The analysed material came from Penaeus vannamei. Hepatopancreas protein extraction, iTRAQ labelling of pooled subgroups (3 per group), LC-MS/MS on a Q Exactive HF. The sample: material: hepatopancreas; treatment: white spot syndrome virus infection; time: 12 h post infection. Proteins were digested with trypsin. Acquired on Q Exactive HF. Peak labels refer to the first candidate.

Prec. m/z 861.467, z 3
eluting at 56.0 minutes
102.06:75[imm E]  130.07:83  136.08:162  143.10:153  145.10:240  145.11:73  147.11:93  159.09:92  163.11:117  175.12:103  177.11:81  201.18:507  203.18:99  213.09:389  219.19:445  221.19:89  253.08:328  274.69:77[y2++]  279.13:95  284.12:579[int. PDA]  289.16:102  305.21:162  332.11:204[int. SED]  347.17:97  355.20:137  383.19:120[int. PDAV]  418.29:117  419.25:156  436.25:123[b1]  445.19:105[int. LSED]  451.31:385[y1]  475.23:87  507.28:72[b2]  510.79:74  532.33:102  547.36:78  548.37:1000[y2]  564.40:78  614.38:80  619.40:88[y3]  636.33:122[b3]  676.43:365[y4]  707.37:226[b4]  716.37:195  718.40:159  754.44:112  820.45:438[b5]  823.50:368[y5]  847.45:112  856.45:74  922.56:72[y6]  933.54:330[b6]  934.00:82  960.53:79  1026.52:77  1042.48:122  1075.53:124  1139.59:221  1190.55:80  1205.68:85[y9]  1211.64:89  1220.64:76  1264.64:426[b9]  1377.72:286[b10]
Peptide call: [+304.2054]-MAEALLSEDLPDAVFGAPK[+304.2054] (confidence 0.99)
PTMs: an iTRAQ 8-plex tag on the N-terminus and an iTRAQ 8-plex tag on K19
From protein: Splicing factor 3B subunit 3 (C7M84_002322, A0A3R7PPX7)
Location: 192-210
Organism: Penaeus vannamei